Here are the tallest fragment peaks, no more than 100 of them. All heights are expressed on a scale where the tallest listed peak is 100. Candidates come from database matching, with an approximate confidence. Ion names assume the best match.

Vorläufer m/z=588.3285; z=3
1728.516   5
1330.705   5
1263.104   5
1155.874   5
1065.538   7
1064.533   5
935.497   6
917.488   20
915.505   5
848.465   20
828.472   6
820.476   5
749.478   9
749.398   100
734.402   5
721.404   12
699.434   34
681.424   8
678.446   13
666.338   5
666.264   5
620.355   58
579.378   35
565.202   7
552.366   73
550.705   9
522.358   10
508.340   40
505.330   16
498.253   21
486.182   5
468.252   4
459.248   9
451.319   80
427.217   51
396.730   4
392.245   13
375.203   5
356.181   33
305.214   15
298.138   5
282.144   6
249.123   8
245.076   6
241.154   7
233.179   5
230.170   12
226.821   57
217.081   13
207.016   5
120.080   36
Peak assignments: immonium F 120.08, internal SE 217.08, internal DE 245.08, internal FT 249.12, intact tag 305.21, b1+ 392.25, y1+ 451.32, b2+ 505.33, y2+ 552.37, b3+ 620.36, y3-H2O+ 681.42, y3+ 699.43, a4+ 721.40, b4+ 749.40, a5+ 820.48, y4+ 828.47, b5+ 848.47, y5+ 915.51, b6-H2O+ 917.49, b6+ 935.50, b7+ 1064.53
Hits:
1. (tmtpro)-SLDEVSEFTK(tmtpro), probability 0.99
Modifications: a TMTpro tag on the N-terminus and a TMTpro tag on K10 | Formula: C66[13C]14H129N13[15N]4O26 | Theoretical neutral mass: 1761.9646 Da | Matched intensity: 58% | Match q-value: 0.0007 | Neutral mass: 1761.964 Da | Stretches of unproven order: none

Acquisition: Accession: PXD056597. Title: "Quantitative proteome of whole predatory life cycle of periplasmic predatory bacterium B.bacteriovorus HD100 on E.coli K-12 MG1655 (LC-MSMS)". The sample originates from Bdellovibrio bacteriovorus HD100. Sample conditions: strain: HD100 and K-12 MG1655; material: cell pellet; genotype: wild type; medium: Ca/HEPES buffer. Enzymatic digestion was performed using trypsin. Instrument | Orbitrap Fusion Lumos.